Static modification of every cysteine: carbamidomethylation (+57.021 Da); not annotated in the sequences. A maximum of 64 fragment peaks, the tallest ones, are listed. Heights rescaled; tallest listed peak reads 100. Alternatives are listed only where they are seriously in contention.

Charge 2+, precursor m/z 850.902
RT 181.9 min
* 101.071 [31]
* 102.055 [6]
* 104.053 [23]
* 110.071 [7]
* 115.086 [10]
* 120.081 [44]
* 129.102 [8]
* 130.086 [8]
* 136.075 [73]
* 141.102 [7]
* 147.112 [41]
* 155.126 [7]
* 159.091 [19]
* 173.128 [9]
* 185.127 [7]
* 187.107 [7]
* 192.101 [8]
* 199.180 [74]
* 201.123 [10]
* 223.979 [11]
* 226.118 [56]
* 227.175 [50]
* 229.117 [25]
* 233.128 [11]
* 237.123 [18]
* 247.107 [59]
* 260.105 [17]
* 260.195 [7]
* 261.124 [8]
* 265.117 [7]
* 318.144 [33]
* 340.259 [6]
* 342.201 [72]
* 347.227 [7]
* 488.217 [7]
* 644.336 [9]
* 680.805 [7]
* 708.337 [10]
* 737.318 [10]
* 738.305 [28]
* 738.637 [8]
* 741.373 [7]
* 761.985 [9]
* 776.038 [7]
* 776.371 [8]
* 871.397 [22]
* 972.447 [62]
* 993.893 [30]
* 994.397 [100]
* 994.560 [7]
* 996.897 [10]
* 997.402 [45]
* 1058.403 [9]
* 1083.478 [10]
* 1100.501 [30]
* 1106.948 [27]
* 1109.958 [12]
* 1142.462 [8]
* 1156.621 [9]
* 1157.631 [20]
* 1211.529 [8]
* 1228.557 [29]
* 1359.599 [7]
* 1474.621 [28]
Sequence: ILDMQQTYDM(ox)WLK
P(correct): 0.99
Calculated mass: 1699.7950 Da; Share of listed intensity explained: 56%; Cleavages seen: 9 of 12; From protein: Zinc finger CCCH domain-containing protein 7B (ZC3H7B, Q9UGR2); Location: 795-807; Organism: Homo sapiens; Neutral mass: 1699.789 Da; Residues whose order the peaks leave open: D9-W11
Peak assignments:
- 101.07: Imm-Q
- 104.05: Imm-M
- 129.10: y1-H2O
- 130.09: y1-NH3
- 136.08: Imm-Y
- 147.11: y1
- 159.09: Imm-W
- 199.18: a2
- 201.12: int. LD-CO
- 227.18: b2
- 229.12: int. LD
- 237.12: int. TY-CO
- 247.11: int. TY-H2O
- 260.11: int. MQ
- 260.20: y2
- 265.12: int. TY
- 342.20: b3
- 488.22: int. LDMQ
- 644.34: y5-CH4SO
- 708.34: y5
- 871.40: y6
- 972.45: y7
- 1083.48: y8-NH3
- 1100.50: y8
- 1211.53: y9-NH3
- 1228.56: y9
- 1359.60: y10
- 1474.62: y11

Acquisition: The sample derives from Homo sapiens. Recorded for this sample: material: cells; strain: 143B.TK- and its rho0 derivative (mixed); method: SILAC labelling, Q Exactive; silac mix: rho0 cells versus parental 143B.TK- cells; fraction: pH 5. Protease used: trypsin. Acquired with HCD fragmentation.